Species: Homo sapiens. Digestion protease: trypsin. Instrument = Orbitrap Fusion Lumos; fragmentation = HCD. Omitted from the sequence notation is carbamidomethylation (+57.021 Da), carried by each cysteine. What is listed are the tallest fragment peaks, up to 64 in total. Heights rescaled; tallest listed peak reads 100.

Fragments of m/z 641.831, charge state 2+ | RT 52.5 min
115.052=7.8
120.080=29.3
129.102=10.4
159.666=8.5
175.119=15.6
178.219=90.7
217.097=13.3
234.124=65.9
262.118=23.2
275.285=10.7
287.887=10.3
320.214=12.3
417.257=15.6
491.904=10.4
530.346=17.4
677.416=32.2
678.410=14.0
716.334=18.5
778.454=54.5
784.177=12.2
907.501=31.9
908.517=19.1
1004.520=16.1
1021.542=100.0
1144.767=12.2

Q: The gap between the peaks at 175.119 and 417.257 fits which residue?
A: They sit 242.138 apart, and that matches lysine (K) with a diglycine remnant of ubiquitin (residue mass 242.138).

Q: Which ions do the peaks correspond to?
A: 120.080 (imm(F)), 175.119 (y1), 234.124 (a2), 262.118 (b2), 417.257 (y2), 530.346 (y3), 677.416 (y4), 778.454 (y5), 907.501 (y6), 1004.520 (y7-NH3), 1021.542 (y7)

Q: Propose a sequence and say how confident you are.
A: NFNETFLK(+114.04)R, 99%